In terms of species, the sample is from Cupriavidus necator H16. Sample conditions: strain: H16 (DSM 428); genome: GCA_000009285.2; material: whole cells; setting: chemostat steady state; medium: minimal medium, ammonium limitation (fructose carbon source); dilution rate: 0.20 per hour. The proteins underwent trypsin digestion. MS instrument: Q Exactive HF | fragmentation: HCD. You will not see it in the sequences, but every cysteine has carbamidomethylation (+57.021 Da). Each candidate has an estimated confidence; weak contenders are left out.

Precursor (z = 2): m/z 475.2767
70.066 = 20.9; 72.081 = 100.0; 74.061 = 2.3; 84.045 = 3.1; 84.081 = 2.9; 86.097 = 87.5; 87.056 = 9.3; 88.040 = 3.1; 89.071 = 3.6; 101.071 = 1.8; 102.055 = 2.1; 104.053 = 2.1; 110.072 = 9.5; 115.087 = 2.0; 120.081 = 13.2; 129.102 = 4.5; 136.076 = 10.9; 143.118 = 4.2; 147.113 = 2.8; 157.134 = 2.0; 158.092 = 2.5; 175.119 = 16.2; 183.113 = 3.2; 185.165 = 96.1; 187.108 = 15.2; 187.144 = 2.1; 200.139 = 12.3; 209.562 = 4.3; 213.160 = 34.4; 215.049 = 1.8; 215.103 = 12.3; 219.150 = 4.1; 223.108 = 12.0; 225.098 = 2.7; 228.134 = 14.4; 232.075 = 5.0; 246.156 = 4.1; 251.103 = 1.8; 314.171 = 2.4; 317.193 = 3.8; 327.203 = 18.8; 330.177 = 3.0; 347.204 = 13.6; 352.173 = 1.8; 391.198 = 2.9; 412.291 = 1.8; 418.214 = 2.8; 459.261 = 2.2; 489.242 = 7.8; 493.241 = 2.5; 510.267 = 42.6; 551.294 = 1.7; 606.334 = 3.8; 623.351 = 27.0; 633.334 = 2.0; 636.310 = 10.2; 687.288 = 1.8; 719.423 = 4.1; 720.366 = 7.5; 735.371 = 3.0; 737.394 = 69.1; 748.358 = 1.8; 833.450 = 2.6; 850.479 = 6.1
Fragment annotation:
* 72.08 = immonium V
* 74.06 = immonium T
* 86.10 = immonium L/I
* 87.06 = immonium N
* 136.08 = immonium Y
* 158.09 = y1-NH3
* 175.12 = y1
* 185.17 = a2
* 200.14 = int(LN-CO)
* 213.16 = b2
* 228.13 = int(LN)
* 246.16 = y2
* 327.20 = b3
* 330.18 = y3-NH3
* 347.20 = y3
* 391.20 = int(NLY)
* 493.24 = y4-NH3
* 510.27 = y4
* 623.35 = y5
* 720.37 = y6-NH3
* 737.39 = y6
* 833.45 = y7-NH3
* 850.48 = y7
Assignment: VLNLYTAR (prob. 99%)
Elemental formula: C43H72N12O12
Mass error: -0.4 ppm
Cleavages seen: 7 of 7
Observed mass: 948.539 Da
Residues the ladder does not order: none